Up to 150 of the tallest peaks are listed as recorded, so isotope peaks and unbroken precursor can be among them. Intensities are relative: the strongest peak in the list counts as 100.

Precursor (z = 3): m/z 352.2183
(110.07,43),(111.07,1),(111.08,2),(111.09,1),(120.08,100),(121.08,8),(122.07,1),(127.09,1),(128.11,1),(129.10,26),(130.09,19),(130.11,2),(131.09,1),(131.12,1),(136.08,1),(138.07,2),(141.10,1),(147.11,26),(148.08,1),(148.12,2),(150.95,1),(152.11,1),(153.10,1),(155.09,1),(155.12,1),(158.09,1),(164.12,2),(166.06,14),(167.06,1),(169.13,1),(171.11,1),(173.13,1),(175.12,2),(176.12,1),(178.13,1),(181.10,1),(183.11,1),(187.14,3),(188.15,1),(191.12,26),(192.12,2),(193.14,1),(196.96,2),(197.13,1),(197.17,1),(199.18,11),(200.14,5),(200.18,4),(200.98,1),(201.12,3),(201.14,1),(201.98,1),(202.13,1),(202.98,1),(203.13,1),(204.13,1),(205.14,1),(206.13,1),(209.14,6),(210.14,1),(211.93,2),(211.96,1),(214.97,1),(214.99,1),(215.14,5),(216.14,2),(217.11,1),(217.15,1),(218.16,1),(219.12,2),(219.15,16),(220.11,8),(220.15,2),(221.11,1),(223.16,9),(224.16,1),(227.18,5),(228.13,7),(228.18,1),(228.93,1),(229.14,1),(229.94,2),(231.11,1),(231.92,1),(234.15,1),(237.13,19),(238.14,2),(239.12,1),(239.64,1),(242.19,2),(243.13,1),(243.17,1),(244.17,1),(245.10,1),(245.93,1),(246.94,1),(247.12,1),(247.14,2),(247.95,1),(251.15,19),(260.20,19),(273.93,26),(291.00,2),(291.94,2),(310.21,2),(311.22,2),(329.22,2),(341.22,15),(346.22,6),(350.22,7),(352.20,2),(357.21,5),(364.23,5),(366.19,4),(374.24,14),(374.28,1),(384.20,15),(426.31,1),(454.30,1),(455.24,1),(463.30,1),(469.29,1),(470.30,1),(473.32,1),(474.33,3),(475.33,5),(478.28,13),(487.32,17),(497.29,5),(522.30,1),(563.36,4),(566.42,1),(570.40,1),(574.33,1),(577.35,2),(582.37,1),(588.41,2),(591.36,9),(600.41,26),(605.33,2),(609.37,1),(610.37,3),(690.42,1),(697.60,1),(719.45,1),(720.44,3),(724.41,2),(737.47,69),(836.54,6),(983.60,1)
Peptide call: AFVHLINLK
P(correct): 99%
Competing matches: none found
Error: -0.4 ppm
Cleavages seen: 8 of 8
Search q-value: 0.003
Precursor neutral mass: 1053.633 Da
Residues the ladder does not order: none
Peak annotations: 110.07 [immonium H], 111.08 [immonium H M+1], 120.08 [immonium F], 121.08 [immonium F M+1], 129.10 [y1-H2O], 130.09 [y1-NH3], 130.11 [y1-H2O M+1], 131.09 [y1-NH3 M+1], 147.11 [y1], 148.12 [y1 M+1], 191.12 [a2], 192.12 [a2 M+1], 199.18 [int. LI-CO], 200.14 [int. IN-CO], 200.18 [int. LI-CO M+1], 209.14 [int. VH-CO], 210.14 [int. VH-CO M+1], 219.12 [b2], 219.15 [int. FV-CO], 220.15 [int. FV-CO M+1], 223.16 [int. HL-CO], 224.16 [int. HL-CO M+1], 227.18 [int. LI], 228.13 [int. IN], 228.18 [int. LI M+1], 229.14 [int. IN M+1], 237.13 [int. VH], 238.14 [int. VH M+1], 242.19 [y2-H2O], 243.17 [y2-NH3], 244.17 [y4 2+], 247.14 [int. FV], 251.15 [int. HL], 260.20 [y2], 341.22 [int. LIN], 350.22 [int. VHL], 357.21 [y3-NH3], 364.23 [int. HLI], 374.24 [y3], 384.20 [int. FVH], 454.30 [int. LINL], 455.24 [b4], 463.30 [int. VHLI], 470.30 [y4-NH3], 478.28 [int. HLIN], 487.32 [y4], 497.29 [int. FVHL], 600.41 [y5], 720.44 [y6-NH3], 737.47 [y6], 836.54 [y7], 983.60 [y8]

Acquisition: The study covers Spodoptera frugiperda and Trichoplusia ni. Sample details: strain: Sf21; material: cells; extract: tryptic peptides, high pH reversed-phase prefractionated; method: MaxQuant Andromeda peak list, HCD FTMS. The proteins were cleaved with trypsin. Peaks come from MaxQuant's processed lists, in which most multiply charged fragments are given as 1+.